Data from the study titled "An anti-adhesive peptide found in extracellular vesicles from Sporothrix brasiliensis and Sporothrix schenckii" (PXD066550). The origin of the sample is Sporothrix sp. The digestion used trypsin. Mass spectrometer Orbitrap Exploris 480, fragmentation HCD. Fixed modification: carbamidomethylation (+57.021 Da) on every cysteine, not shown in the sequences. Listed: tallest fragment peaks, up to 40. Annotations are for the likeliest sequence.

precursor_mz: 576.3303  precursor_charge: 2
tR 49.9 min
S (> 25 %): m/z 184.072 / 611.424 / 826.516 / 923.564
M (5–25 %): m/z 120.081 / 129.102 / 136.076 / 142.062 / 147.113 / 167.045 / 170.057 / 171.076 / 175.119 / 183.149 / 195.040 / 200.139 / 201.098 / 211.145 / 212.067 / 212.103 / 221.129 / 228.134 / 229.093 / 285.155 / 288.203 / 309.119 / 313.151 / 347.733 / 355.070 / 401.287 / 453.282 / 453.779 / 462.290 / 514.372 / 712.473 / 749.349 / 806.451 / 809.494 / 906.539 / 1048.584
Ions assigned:
| m/z | ion |
|---|---|
| 175.119 | y1 |
| 183.149 | internal PI-28 |
| 201.098 | a2 |
| 211.145 | internal PI |
| 212.067 | b2-17 |
| 212.103 | internal NP |
| 229.093 | b2 |
| 288.203 | y2 |
| 309.119 | b3-17 |
| 313.151 | internal PNT |
| 347.733 | y6-18^2+ |
| 401.287 | y3 |
| 453.282 | y8-18^2+ |
| 453.779 | y8-17^2+ |
| 462.290 | y8^2+ |
| 514.372 | y4 |
| 611.424 | y5 |
| 712.473 | y6 |
| 809.494 | y7-17 |
| 826.516 | y7 |
| 906.539 | y8-17 |
| 923.564 | y8 |
What it could be: {"NNPNTPILIR": "50%", "NNPNTPILLR": "50%"}
Mass alone cannot separate the I and L versions.